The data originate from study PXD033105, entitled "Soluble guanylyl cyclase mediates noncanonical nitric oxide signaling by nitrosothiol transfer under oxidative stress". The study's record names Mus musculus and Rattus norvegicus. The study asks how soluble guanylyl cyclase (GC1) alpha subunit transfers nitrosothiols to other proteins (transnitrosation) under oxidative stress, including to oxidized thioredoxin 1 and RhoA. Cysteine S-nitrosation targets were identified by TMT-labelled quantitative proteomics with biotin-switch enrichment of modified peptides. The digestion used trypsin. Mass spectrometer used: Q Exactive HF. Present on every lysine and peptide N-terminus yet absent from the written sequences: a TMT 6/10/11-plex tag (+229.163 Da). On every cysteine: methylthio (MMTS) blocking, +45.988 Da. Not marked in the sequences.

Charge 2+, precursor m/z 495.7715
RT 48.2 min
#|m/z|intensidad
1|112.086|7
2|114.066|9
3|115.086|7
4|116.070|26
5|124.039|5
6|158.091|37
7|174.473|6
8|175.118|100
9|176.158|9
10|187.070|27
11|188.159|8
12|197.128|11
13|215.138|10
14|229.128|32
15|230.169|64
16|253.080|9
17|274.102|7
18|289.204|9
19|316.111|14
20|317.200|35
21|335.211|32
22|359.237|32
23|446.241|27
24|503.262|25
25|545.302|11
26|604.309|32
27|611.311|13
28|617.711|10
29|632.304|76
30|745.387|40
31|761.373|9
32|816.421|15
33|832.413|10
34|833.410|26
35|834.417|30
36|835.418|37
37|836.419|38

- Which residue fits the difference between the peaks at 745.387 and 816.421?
  The step is 71.034; alanine (A) has residue mass 71.037 and matches it.

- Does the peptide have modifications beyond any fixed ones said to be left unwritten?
  No, none to report.

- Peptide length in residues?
  Number of residues: 7.

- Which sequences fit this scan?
  SEGEIAR
Chance of being right: 95%

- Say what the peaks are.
  * 175.118 = y1+
* 632.304 = b4+
* 230.169 = intact tag
* 745.387 = b5+
* 158.091 = y1-NH3+
* 317.200 = b1+
* 229.128 = y2-NH3+
* 359.237 = y3+
* 604.309 = a4+
* 187.070 = internal EG
* 446.241 = b2+
* 503.262 = b3+
* 816.421 = b6+
* 316.111 = internal EGE
* 545.302 = y5+
* 289.204 = a1+
* 112.086 = immonium R-NH3